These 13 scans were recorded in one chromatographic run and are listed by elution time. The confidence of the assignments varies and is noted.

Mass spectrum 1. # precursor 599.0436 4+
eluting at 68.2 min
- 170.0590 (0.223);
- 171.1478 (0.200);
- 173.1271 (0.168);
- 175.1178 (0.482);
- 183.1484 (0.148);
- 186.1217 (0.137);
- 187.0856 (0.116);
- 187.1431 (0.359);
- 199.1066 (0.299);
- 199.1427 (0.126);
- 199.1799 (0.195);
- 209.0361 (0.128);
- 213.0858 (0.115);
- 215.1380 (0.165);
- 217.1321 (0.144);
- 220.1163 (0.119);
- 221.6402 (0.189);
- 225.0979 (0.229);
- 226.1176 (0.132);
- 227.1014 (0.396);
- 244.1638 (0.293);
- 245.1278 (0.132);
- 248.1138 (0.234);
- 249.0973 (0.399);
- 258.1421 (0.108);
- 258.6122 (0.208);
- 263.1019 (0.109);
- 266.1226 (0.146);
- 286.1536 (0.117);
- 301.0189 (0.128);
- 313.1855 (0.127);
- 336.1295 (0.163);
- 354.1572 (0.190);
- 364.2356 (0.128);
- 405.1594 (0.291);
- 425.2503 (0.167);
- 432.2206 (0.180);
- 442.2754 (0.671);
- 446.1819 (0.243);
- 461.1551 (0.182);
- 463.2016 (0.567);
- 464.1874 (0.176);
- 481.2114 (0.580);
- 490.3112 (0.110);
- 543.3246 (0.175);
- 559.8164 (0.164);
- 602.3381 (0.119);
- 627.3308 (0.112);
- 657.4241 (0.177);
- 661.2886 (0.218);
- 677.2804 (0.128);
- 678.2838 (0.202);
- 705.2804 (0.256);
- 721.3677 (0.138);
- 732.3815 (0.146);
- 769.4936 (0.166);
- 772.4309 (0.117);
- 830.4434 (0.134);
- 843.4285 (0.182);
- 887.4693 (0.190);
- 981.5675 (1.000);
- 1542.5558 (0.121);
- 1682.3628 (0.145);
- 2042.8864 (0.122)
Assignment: QHSQPEPFC[Carbamidomethyl]YHPDLLTPLGR as its M+1 isotope, firm
Labelled peaks:
  175.1178 y1
  187.1431 int(LT-CO)
  199.1066 int(TP)
  213.0858 int(PD)
  215.1380 int(LT)
  217.1321 int(PF-CO)
  221.6402 y4²⁺
  225.0979 int(HS)
  226.1176 int(QP)
  227.1014 int(PE)
  245.1278 int(PF)
  248.1138 b2-H2O
  249.0973 b2-NH3
  266.1226 b2
  336.1295 b3-NH3
  354.1572 b6²⁺
  405.1594 int(PFC[Carbamidomethyl])
  425.2503 y4-NH3
  442.2754 y4
  461.1551 int(C[Carbamidomethyl]YH)
  463.2016 b4-H2O
  464.1874 b4-NH3
  481.2114 b4
  543.3246 y5
  559.8164 y10²⁺
  705.2804 int(PFC[Carbamidomethyl]YH)
  721.3677 y12²⁺
  769.4936 y7
  843.4285 y14²⁺
  981.5675 y9

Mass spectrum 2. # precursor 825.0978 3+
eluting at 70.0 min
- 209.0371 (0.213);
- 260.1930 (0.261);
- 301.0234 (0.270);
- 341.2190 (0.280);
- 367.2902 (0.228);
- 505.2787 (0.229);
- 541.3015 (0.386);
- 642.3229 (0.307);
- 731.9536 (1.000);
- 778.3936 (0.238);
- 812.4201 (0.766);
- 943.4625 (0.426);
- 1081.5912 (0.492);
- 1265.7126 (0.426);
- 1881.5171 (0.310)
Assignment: LRDAADVAMYTPGSHAGLSVSILK as its M+1 isotope, tentative
Labelled peaks:
  260.1930 y2
  642.3229 b6
  812.4201 b8
  943.4625 b9
  1265.7126 y13

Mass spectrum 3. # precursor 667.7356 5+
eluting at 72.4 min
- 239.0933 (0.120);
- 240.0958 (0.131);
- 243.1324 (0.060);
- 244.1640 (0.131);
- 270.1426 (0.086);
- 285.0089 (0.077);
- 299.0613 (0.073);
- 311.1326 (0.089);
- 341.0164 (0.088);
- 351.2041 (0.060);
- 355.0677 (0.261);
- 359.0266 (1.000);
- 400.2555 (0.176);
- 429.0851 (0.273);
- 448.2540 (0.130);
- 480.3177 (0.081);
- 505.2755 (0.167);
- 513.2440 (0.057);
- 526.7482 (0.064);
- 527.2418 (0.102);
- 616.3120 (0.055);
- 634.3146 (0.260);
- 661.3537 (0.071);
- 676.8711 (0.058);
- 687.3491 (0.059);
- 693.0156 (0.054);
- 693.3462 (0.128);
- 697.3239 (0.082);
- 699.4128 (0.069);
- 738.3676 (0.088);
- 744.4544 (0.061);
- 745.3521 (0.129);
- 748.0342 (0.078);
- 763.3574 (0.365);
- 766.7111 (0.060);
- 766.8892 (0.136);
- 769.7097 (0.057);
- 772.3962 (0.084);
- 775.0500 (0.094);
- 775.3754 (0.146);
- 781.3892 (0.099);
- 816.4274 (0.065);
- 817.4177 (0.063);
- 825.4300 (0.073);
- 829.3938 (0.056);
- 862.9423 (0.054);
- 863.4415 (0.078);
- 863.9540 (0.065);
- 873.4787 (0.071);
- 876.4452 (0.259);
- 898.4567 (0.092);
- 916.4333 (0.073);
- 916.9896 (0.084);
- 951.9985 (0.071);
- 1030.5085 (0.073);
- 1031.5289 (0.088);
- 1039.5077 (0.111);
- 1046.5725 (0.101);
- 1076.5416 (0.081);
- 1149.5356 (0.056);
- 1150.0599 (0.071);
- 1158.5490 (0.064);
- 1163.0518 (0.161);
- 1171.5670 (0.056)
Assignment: QQAPEHLEHLTVQRPWGSYTVLEEGPGFK as its M+1 isotope, good
Labelled peaks:
  240.0958 b2-NH3
  311.1326 b3-NH3
  351.2041 y3
  448.2540 y4
  505.2755 y5
  526.7482 b9-H2O²⁺
  527.2418 b9-NH3²⁺
  616.3120 y6-H2O
  634.3146 y6
  745.3521 y7-H2O
  763.3574 y7
  825.4300 b14-H2O²⁺
  876.4452 y8
  1039.5077 b18-NH3²⁺
  1076.5416 y10
  1171.5670 b20-NH3²⁺

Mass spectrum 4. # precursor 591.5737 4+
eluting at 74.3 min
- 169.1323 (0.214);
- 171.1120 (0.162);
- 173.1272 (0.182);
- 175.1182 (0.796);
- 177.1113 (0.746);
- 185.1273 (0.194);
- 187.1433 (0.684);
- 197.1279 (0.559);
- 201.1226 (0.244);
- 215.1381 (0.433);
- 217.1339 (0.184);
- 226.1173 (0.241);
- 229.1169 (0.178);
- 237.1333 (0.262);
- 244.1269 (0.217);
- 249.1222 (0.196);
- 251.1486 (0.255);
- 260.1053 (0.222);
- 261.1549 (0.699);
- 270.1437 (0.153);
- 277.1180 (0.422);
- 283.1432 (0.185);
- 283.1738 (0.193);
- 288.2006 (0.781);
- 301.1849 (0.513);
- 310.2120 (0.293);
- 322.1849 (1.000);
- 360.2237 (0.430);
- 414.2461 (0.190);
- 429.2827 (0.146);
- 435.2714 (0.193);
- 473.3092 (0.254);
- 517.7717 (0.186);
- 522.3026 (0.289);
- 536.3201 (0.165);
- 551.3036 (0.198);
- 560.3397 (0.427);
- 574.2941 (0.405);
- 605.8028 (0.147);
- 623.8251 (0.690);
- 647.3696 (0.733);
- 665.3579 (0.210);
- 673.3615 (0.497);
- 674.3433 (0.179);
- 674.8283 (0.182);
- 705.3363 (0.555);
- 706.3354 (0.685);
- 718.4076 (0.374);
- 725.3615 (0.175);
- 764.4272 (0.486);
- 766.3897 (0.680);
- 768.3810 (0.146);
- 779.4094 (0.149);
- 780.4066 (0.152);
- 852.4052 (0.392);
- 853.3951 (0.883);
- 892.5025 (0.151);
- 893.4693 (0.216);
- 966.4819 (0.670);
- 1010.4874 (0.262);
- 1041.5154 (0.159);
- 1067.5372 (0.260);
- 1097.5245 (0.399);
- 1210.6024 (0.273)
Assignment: LAHLSPQDREVVEGLASSIVNK as its M+1 isotope, firm
Labelled peaks:
  185.1273 b2
  244.1269 y2-NH3
  261.1549 y2
  322.1849 b3
  360.2237 y3
  435.2714 b4
  473.3092 y4
  522.3026 b5
  560.3397 y5
  574.2941 b10²⁺
  623.8251 b11²⁺
  647.3696 y6
  673.3615 b12²⁺
  718.4076 y7
  766.3897 b14²⁺
  893.4693 b17-NH3²⁺

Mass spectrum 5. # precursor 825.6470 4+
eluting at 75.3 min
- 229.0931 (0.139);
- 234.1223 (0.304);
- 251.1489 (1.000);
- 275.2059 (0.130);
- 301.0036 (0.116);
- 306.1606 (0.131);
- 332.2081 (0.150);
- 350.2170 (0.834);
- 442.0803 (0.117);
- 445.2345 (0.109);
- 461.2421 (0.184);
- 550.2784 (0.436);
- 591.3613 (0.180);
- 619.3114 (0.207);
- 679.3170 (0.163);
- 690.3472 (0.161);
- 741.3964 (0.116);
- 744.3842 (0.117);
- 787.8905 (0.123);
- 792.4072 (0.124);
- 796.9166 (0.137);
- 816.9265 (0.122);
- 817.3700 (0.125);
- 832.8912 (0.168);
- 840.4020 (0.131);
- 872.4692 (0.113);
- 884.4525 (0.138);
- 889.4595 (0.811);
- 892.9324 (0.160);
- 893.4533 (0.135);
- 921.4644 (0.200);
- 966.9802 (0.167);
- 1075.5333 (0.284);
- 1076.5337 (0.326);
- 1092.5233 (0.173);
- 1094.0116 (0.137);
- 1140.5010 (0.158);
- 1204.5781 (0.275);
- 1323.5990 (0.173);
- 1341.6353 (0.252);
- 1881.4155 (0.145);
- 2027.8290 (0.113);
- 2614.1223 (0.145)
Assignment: IHVIGASNEQNGM[Oxidation]FSVEKHEWPIEPFMR as its M+1 isotope, fair or IHVIGASNEQN[Deamidated]GM[Oxidation]FSVEKHEWPIEPFMR, speculative
The 1 Da shift has two readings: isotope or deamidation.
Labelled peaks (first sequence):
  251.1489 b2
  306.1606 y2
  332.2081 b3-H2O
  350.2170 b3
  445.2345 y7²⁺
  461.2421 b9²⁺
  550.2784 y4
  591.3613 b6
  679.3170 y5
  792.4072 y6
  889.4595 y7
  892.9324 y14²⁺
  921.4644 b9
  1075.5333 y8
  1076.5337 y8 13C
  1204.5781 y9
  1341.6353 y10

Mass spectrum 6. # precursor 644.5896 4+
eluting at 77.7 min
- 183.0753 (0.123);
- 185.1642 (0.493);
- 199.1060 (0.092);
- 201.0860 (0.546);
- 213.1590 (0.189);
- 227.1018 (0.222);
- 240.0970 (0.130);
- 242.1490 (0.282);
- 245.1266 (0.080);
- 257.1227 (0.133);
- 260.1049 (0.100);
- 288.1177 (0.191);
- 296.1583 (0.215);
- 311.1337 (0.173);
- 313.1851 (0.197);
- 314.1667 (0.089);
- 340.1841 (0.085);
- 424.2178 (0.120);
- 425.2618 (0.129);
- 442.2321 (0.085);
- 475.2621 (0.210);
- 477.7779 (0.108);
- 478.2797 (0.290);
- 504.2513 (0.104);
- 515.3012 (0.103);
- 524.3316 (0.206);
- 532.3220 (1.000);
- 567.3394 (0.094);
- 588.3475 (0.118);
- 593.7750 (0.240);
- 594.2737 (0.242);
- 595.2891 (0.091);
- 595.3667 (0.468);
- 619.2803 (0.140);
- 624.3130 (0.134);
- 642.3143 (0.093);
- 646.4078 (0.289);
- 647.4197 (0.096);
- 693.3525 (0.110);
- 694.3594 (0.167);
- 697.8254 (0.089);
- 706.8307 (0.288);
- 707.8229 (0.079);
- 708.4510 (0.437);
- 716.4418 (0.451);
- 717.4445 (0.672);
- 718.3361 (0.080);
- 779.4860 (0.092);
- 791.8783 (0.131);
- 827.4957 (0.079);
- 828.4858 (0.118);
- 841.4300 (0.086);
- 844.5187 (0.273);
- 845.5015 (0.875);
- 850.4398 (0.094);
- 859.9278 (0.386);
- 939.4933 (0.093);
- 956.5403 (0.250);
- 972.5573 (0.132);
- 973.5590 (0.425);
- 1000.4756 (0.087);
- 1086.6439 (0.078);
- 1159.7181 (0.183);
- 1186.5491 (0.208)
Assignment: SVDRHVFETDPELGANVLAVLHR as its M+1 isotope, firm
Labelled peaks:
  199.1060 b5³⁺
  425.2618 y3
  524.3316 y4
  593.7750 b10²⁺
  594.2737 b10²⁺ 13C
  595.2891 b5
  595.3667 y5
  642.3143 b11²⁺
  694.3594 b6
  697.8254 b12-H2O²⁺
  706.8307 b12²⁺
  708.4510 y6
  791.8783 b14²⁺
  841.4300 b7
  1186.5491 b10

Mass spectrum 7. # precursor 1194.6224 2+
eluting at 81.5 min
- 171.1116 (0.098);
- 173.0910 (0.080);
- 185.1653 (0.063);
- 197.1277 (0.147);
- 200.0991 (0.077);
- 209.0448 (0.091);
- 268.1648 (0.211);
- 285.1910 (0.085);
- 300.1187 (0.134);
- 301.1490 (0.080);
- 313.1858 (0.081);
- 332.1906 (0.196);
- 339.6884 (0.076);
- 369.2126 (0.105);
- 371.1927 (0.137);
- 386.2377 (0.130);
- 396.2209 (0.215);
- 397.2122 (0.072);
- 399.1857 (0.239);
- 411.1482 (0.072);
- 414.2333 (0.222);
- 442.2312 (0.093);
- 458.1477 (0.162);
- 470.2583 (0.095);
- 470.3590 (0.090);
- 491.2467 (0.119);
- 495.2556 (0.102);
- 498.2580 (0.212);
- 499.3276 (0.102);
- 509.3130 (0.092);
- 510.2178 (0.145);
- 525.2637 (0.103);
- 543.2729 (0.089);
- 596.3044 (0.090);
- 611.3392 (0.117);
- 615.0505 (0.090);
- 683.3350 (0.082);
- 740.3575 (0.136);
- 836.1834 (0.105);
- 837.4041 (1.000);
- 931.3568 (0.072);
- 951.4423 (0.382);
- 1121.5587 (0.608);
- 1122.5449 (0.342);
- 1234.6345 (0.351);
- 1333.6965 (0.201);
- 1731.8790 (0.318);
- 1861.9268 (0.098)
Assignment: LTAAGIEPSDVVIGINPGSTYGGAK as its M+1 isotope, firm
Labelled peaks:
  171.1116 int(GI)
  173.0910 int(TA)
  197.1277 b2-H2O
  268.1648 b3-H2O
  300.1187 int(PSD)
  301.1490 int(TAAG)
  313.1858 int(AAGI)
  332.1906 y4
  371.1927 int(AGIE)
  386.2377 a5
  396.2209 b5-H2O
  399.1857 int(PSDV)
  414.2333 b5
  495.2556 y5
  509.3130 b6-H2O
  596.3044 y6
  611.3392 int(PSDVVI)
  683.3350 y7
  740.3575 y8
  837.4041 y9
  951.4423 y10
  1121.5587 y12
  1234.6345 y13
  1333.6965 y14
  1731.8790 y18

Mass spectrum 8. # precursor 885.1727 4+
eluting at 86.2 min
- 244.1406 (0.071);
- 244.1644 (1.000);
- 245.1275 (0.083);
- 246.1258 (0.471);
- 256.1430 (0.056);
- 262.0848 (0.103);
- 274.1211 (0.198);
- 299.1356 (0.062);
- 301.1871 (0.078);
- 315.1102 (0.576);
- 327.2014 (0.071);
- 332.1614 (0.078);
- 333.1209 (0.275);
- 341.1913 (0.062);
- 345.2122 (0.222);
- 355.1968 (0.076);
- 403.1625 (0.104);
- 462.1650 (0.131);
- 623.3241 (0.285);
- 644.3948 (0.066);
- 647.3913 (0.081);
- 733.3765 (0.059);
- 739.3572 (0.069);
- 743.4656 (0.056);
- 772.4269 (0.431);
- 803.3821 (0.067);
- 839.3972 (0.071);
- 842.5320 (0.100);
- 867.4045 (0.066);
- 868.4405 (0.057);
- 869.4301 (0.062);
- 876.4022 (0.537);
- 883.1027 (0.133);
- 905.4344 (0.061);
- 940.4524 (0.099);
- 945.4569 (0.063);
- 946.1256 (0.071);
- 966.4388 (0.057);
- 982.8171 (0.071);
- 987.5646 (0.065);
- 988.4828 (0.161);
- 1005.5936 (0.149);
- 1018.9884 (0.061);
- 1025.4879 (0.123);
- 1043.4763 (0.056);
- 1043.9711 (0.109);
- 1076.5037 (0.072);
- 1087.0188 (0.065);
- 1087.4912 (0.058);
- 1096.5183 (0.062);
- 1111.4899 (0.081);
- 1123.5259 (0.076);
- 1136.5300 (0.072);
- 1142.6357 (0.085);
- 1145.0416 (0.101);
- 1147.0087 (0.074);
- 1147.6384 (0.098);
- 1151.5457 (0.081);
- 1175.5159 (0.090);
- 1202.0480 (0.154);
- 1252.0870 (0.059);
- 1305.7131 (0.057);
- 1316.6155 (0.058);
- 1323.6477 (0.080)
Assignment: ATC[Carbamidomethyl]LEGATSPFLHDDLANGTC[Carbamidomethyl]YHYVVTVVTPK as its M+1 isotope, good
Labelled peaks:
  244.1644 y2
  315.1102 b3-H2O
  327.2014 y3-H2O
  332.1614 int(SPF)
  333.1209 b3
  345.2122 y3
  403.1625 int(C[Carbamidomethyl]LE)
  644.3948 y6
  733.3765 y12²⁺
  743.4656 y7
  842.5320 y8
  869.4301 y15²⁺
  945.4569 y25³⁺
  1005.5936 y9
  1136.5300 y20-NH3²⁺
  1145.0416 y20²⁺
  1305.7131 y11
  1323.6477 y23²⁺

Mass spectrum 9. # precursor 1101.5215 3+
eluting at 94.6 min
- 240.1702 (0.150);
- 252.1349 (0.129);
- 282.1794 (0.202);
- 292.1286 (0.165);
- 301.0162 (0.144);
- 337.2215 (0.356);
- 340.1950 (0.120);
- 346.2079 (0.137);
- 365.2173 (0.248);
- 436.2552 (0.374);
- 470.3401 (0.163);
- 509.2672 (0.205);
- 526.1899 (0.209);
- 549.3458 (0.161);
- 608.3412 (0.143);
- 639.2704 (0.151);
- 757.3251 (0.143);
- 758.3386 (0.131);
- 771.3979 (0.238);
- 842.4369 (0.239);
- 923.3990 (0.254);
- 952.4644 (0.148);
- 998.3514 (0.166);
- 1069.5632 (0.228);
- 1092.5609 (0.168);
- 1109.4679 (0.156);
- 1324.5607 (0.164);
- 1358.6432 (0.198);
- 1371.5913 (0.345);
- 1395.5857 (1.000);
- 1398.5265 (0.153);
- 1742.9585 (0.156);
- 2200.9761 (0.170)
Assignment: DSHDAIFHADGSAAPGPIALC[Carbamidomethyl]EVQAYVYQAK as its M+1 isotope, good
Labelled peaks:
  252.1349 int(PGP)
  282.1794 int(PIA)
  292.1286 int(YQ)
  346.2079 y3
  365.2173 int(PGPI)
  436.2552 int(PGPIA)
  509.2672 y4
  526.1899 b5
  608.3412 y5
  639.2704 b6
  771.3979 y6
  842.4369 y7
  923.3990 b8
  1069.5632 y9
  1109.4679 b10
  1324.5607 b13
  1358.6432 y11
  1395.5857 b14

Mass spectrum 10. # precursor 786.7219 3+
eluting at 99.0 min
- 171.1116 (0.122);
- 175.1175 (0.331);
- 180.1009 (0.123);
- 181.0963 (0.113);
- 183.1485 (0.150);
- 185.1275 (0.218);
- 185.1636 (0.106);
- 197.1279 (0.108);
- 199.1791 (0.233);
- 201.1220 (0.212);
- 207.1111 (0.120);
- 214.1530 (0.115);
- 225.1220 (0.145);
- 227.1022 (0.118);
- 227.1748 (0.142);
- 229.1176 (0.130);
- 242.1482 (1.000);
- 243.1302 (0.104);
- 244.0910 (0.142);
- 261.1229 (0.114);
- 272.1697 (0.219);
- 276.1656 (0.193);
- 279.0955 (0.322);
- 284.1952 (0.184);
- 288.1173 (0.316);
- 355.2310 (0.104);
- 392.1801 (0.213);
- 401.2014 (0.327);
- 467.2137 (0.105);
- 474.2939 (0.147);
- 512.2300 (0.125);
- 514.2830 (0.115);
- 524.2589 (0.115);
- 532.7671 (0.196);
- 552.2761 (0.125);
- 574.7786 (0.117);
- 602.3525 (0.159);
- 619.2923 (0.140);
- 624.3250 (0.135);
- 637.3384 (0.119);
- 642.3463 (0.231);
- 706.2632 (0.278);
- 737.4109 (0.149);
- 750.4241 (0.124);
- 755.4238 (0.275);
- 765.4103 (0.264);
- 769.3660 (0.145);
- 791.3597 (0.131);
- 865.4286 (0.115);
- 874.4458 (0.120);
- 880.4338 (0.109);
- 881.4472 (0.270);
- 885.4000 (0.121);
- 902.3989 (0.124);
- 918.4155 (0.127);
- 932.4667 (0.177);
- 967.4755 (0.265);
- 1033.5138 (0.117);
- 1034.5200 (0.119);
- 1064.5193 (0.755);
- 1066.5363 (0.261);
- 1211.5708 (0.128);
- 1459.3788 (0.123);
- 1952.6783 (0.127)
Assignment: IQISEALYDIM[Oxidation]PSDYQDLVK as its M+1 isotope, firm
Labelled peaks:
  214.1530 a2
  225.1220 b2-NH3
  242.1482 b2
  288.1173 int(SEA)
  355.2310 b3
  392.1801 int(LYD)
  401.2014 int(ISEA)
  474.2939 y4
  524.2589 y9-NH3²⁺
  532.7671 y9²⁺
  602.3525 y5
  624.3250 b6-H2O
  642.3463 b6
  706.2632 int(PSDYQD)
  737.4109 b7-H2O
  755.4238 b7
  765.4103 y6
  880.4338 y7
  967.4755 y8
  1033.5138 b9
  1034.5200 b9 13C
  1064.5193 y9
  1211.5708 y10

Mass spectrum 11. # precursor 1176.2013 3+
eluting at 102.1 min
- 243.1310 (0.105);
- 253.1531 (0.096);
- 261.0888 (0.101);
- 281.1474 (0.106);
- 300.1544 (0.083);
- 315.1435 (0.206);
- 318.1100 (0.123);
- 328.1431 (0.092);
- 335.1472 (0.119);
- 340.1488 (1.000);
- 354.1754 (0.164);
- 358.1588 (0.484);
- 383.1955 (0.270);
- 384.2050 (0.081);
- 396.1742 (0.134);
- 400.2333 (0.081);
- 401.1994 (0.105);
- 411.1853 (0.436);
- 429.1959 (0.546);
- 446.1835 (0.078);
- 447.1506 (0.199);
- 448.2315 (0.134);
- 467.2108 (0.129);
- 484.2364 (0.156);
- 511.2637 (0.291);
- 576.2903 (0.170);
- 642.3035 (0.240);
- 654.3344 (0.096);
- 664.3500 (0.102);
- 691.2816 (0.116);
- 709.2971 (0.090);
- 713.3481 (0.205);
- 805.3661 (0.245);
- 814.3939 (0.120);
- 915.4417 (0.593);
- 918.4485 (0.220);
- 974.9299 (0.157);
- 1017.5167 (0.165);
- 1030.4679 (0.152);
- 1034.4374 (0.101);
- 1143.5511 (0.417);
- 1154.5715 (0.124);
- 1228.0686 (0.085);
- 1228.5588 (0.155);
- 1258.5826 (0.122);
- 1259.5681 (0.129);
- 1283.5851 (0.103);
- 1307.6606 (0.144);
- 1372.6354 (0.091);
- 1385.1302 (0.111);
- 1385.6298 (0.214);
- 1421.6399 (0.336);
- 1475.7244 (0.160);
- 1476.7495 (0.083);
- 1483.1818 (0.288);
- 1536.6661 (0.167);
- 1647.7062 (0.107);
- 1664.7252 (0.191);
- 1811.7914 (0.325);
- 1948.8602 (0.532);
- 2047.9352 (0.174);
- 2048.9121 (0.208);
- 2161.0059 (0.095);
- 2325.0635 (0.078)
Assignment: EIDAMPVWQMYLVHFQDYDLDTTHQIC[Carbamidomethyl]R as its M+2 isotope, firm
Labelled peaks:
  243.1310 b2
  300.1544 int(IDA)
  315.1435 int(WQ)
  318.1100 int(DAM)
  335.1472 y2
  340.1488 b3-H2O
  358.1588 b3
  401.1994 a4
  411.1853 b4-H2O
  429.1959 b4
  446.1835 int(WQM)
  448.2315 y3
  511.2637 int(PVWQ)
  576.2903 y4
  642.3035 int(PVWQM)
  713.3481 y5
  805.3661 int(PVWQMY)
  814.3939 y6
  915.4417 y7
  974.9299 y15²⁺
  1030.4679 y8
  1143.5511 y9
  1258.5826 y10
  1385.1302 y21²⁺
  1385.6298 y21²⁺ 13C
  1421.6399 y11
  1483.1818 y23²⁺
  1536.6661 y12
  1647.7062 y13-NH3
  1664.7252 y13
  1811.7914 y14
  1948.8602 y15
  2047.9352 y16
  2161.0059 y17

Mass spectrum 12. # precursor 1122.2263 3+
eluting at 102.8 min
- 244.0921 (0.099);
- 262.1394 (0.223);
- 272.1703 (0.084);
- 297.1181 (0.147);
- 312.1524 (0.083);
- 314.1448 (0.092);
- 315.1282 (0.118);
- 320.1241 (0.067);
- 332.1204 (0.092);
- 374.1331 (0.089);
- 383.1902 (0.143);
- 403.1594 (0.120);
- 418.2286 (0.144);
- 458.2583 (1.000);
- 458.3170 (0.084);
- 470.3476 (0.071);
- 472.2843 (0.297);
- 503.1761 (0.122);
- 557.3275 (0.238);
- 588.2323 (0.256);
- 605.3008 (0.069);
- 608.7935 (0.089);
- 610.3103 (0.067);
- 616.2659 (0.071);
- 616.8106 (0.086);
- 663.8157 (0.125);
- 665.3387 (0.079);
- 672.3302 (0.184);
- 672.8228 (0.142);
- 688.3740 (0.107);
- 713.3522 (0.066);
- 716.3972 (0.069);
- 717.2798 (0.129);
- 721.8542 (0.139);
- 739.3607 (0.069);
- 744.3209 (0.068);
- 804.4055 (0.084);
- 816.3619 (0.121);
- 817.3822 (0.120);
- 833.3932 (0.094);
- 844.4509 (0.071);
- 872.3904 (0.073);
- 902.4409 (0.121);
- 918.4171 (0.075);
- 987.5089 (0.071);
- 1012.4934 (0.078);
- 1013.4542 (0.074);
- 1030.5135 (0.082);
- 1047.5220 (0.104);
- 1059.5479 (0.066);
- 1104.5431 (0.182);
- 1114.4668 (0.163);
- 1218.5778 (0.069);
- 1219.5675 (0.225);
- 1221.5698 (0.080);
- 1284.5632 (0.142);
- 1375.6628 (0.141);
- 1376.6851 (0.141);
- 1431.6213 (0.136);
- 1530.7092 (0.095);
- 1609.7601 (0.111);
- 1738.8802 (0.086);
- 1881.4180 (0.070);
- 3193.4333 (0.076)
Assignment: QGQYKPMPVADQVLSIYAGVN[Deamidated]GFLDDVPVDK, good
Labelled peaks:
  244.0921 int(DQ)
  262.1394 y2
  297.1181 b3-NH3
  312.1524 int(DVP)
  314.1448 b3
  315.1282 int(ADQ)
  320.1241 int(N[Deamidated]GF)
  383.1902 int(PVAD)
  458.2583 y4
  557.3275 y5
  605.3008 b5
  663.8157 b12-NH3²⁺
  672.3302 b12²⁺
  713.3522 b13-NH3²⁺
  721.8542 b13²⁺
  816.3619 b7-NH3
  833.3932 b7
  1012.4934 b9-NH3
  1030.5135 y9-NH3
  1047.5220 y9
  1104.5431 y10
  1219.5675 y11
  1375.6628 y13
  1609.7601 y15
  1738.8802 b16-NH3

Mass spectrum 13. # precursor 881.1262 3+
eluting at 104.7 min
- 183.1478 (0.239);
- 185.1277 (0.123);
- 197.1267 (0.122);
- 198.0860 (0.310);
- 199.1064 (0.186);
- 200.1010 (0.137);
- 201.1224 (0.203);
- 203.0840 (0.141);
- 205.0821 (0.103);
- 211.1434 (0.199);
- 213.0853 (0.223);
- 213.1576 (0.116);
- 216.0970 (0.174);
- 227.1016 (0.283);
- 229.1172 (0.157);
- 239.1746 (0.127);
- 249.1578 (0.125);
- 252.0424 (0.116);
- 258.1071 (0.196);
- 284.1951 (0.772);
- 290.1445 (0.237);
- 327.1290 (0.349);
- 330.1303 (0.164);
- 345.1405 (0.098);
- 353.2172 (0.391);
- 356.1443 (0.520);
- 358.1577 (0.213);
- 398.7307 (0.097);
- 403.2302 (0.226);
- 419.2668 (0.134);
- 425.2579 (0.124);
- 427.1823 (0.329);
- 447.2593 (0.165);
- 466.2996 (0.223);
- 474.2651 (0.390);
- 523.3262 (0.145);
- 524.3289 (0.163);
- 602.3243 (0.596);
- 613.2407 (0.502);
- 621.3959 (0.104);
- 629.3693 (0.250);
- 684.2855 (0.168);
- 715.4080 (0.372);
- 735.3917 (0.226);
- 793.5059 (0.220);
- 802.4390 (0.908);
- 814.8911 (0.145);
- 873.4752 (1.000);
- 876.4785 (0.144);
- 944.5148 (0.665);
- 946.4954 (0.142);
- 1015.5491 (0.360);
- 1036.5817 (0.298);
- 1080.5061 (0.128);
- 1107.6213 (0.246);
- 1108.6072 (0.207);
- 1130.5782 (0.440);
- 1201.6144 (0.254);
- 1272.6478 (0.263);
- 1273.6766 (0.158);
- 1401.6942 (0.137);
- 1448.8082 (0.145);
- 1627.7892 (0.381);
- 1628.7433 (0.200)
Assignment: GLLYVSLGPLPEEAADAAASLQALDR as its M+1 isotope, firm
Labelled peaks:
  183.1478 int(PL-CO)
  185.1277 int(AL)
  199.1064 int(PE-CO)
  200.1010 int(QA)
  201.1224 int(SL)
  211.1434 int(PL)
  227.1016 int(PE)
  229.1172 int(LD)
  258.1071 int(AAD)
  284.1951 b3
  290.1445 y2
  330.1303 int(EEA)
  356.1443 int(PEE)
  403.2302 y3
  419.2668 a4
  427.1823 int(PEEA)
  447.2593 b4
  474.2651 y4
  602.3243 y5
  613.2407 int(PEEAAD)
  715.4080 y6
  802.4390 y7
  873.4752 y8
  944.5148 y9
  1015.5491 y10
  1130.5782 y11
  1201.6144 y12
  1272.6478 y13
  1401.6942 y14
  1627.7892 y16

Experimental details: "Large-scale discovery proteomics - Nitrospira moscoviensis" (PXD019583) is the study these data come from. The biological source of the sample is Nitrospira moscoviensis. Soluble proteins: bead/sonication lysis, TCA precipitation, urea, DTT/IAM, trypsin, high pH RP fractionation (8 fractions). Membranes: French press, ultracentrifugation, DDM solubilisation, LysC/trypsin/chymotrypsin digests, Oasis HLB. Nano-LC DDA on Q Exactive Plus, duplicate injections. The sample: run type: fraction series; strain: M-1; genome: NZ_CP011801.1; material: cells; medium: NOB mineral salts medium with nitrite; setting: membrane bioreactor, steady state; extract: soluble protein fraction, high pH reversed-phase fractionated; fraction: high pH fraction 6. Protein cleavage by trypsin.